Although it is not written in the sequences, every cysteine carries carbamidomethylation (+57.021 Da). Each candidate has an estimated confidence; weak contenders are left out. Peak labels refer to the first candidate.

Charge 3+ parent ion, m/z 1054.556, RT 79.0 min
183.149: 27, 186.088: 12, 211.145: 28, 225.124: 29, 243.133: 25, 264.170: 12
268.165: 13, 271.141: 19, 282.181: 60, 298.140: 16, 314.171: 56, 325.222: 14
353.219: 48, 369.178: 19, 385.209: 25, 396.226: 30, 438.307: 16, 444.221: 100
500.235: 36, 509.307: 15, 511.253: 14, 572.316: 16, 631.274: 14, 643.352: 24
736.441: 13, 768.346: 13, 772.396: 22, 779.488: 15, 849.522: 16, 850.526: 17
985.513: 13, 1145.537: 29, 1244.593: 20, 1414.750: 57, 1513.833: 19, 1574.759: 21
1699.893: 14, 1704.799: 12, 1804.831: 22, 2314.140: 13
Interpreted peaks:
m/z 183.149: int PL-CO
m/z 186.088: int GQ
m/z 211.145: int PL
m/z 264.170: b3-H2O
m/z 268.165: int PLG
m/z 271.141: int GNV
m/z 282.181: b3
m/z 325.222: a4
m/z 353.219: b4
m/z 396.226: int PLGQ
m/z 444.221: y4
m/z 509.307: int PLGQI
m/z 572.316: y5
m/z 643.352: y6
m/z 736.441: b8
m/z 772.396: y7
m/z 849.522: b9
m/z 850.526: b9+i
m/z 985.513: y9
m/z 1145.537: y10
m/z 1574.759: y14
m/z 1804.831: y16
Interpretation: APLAIGNVLPLGQITEGCIVCNVEAKPGDR
Confidence: fairly confident, 90%
Close rivals: n/a
PTMs: only the fixed ones
Calculated mass: 3160.6373 Da
Intensity explained: 58%
Taxon: Leishmania mexicana
Measured neutral mass: 3160.646 Da

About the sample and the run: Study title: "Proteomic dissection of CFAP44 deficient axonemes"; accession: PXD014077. Organism of origin: Leishmania mexicana MHOM/GT/2001/U1103. Sample conditions: strain: MHOM/GT/2001/U1103 Cas9 T7; material: flagellar skeletons (axonemes) of promastigotes; genotype: parental (Cas9 T7); extract: detergent- and salt-insoluble flagellar skeleton fraction. Enzyme used for proteolysis: trypsin. Mass spectrometer Q Exactive, fragmentation HCD.